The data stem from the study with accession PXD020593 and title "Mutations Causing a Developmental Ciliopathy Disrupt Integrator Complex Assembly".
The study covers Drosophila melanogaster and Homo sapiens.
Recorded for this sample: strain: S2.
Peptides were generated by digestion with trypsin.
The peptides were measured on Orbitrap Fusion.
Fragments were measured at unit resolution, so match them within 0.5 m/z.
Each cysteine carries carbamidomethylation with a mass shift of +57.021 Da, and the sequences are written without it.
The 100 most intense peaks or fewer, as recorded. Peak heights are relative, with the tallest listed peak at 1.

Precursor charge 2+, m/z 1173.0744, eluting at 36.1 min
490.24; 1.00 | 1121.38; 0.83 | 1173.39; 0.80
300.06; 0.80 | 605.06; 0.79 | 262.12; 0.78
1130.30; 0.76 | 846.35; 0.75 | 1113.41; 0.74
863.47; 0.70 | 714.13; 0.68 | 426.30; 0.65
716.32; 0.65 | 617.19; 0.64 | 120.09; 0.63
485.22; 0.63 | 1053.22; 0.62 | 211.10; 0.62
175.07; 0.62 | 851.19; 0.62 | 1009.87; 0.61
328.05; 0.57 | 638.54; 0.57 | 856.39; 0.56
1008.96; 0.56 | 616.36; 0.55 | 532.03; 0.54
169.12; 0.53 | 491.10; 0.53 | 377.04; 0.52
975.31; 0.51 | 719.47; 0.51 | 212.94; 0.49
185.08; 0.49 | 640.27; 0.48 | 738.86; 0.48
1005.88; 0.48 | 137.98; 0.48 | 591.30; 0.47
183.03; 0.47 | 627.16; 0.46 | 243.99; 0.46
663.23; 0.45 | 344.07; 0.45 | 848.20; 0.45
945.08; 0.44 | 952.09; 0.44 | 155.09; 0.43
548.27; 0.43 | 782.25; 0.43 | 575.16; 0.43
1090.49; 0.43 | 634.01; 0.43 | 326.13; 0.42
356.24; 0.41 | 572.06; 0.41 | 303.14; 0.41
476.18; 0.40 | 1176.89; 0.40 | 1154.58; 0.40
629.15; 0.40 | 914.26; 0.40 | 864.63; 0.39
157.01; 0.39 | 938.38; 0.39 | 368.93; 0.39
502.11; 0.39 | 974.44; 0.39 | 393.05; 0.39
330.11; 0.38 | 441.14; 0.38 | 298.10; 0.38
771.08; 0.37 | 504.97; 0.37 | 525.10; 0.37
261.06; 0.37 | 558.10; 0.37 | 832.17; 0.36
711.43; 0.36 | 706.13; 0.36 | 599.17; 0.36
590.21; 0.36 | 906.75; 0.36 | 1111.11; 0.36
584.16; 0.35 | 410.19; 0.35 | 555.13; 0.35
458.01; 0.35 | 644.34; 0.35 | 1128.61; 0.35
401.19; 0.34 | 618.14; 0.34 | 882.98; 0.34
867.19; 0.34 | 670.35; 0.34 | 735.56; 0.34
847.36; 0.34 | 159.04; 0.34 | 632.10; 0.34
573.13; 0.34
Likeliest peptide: ALDYGNVTENFFQQLDTTIR (0.90)
Monoisotopic mass: 2344.1335 Da; Share of listed intensity explained: 14%; Bond coverage: 6 of 19; Source protein: Condensin complex subunit 2 (barr, P91663); Location: 467-486; Measured neutral mass: 2344.134 Da; Order not fixed by the main ion series: A1-L2, Y4-F12, Q14-D16, T17-I19
What each peak is:
y1	175.07
y4	490.24
y7	846.35
y8	974.44
b2	185.08
b3	300.06
b5-H2O	502.11
b6-NH3	617.19
a2 or y1-H2O	157.01
F immonium	120.09
b6-NH3 iso1	618.14
y7 iso1	847.36